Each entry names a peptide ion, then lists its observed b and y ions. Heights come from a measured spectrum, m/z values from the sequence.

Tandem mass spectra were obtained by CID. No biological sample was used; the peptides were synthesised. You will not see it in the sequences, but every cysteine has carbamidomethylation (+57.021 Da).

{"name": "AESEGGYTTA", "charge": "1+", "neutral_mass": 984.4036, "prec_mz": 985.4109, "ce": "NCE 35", "productMz": [417.162,455.214,474.183,512.235,531.205,569.257,694.268,698.299,785.331,795.316,896.363,914.374], "rel_int": [4,3,1,5,7,14,52,16,45,59,100,7], "label": ["b4","y4","b5","y5","b6","y6","b7","y7","y8","b8","b9","y9"]}

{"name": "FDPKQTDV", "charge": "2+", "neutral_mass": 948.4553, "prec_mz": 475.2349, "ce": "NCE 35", "productMz": [233.113,263.103,344.187,401.701,416.695,590.314,616.309,687.367,717.357,802.394,832.384], "rel_int": [3,52,64,2,31,2,2,100,4,2,10], "label": ["y2","b2","y6 2+","y7 2+","b7 2+","y5","b5","y6","b6","y7","b7"]}

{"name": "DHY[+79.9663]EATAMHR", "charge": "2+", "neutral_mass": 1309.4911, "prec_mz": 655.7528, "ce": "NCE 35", "productMz": [253.093,312.178,399.129,408.195,443.218,496.123,500.168,514.255,529.710,568.697,598.239,615.303,625.165,686.340,696.203,797.250,815.383,868.287,999.328,1058.412,1136.387], "rel_int": [23,11,1,4,18,18,2,19,12,13,100,72,56,19,15,16,31,7,14,52,11], "label": ["b2","y2","b6 2+","y7 2+","y3","b3","b8 2+","y4","y8 2+","b9 2+","y9 2+","y5","b4","y6","b5","b6","y7","b7","b8","y8","b9"]}

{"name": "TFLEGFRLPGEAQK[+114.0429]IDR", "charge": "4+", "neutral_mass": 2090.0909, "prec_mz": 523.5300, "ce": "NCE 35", "productMz": [249.123,403.230,422.735,534.290,564.294,577.304,614.999,645.368,664.022,800.931,865.453], "rel_int": [6,2,2,6,2,5,100,1,1,3,1], "label": ["b2","y3","y6 2+","y13 3+","y9 2+","y14 3+","y15 3+","y4","y16 3+","y13 2+","y14 2+"]}

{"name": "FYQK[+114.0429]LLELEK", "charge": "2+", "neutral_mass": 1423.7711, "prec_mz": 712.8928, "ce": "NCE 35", "productMz": [276.155,311.139,389.239,439.198,493.798,518.282,518.777,557.827,575.319,631.366,639.840,681.336,744.450,794.420,907.504,986.588,1036.546,1114.647,1149.630,1277.710,1278.673], "rel_int": [15,15,45,17,2,100,17,48,1,89,48,31,75,45,74,86,42,41,26,1,42], "label": ["y2","b2","y3","b3","y7 2+","y4","b7 2+","y8 2+","b8 2+","y5","b9 2+","b4","y6","b5","b6","y7","b7","y8","b8","y9","b9"]}

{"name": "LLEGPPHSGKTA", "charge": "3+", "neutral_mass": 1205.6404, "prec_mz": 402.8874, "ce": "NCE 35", "productMz": [227.175,356.218,372.706,426.222,490.743,547.285], "rel_int": [16,3,2,18,100,14], "label": ["b2","b3","b7 2+","y9 2+","y10 2+","y11 2+"]}

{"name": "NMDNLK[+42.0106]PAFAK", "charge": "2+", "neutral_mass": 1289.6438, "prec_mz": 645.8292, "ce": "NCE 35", "productMz": [218.150,246.091,361.118,365.218,436.255,465.774,475.161,523.287,533.308,572.776,588.245,588.808,703.414,758.350,816.498,926.440,930.541,1045.568,1073.508,1144.546], "rel_int": [11,7,5,5,1,1,5,4,100,2,27,5,43,44,11,3,18,35,12,5], "label": ["y2","b2","b3","y3","y4","y8 2+","b4","y9 2+","y5","b10 2+","b5","y10 2+","y6","b6","y7","b8","y8","y9","b9","b10"]}

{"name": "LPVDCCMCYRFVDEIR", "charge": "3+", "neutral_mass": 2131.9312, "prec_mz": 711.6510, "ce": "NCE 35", "productMz": [288.203,417.246,425.239,629.306,694.826,745.301,774.841,854.857,858.854,912.370,923.375,961.904,1010.431], "rel_int": [19,14,5,7,9,2,9,42,19,100,28,84,28], "label": ["y2","y3","b4","y9 2+","y10 2+","b6","y11 2+","y12 2+","b13 2+","y13 2+","b14 2+","y14 2+","y15 2+"]}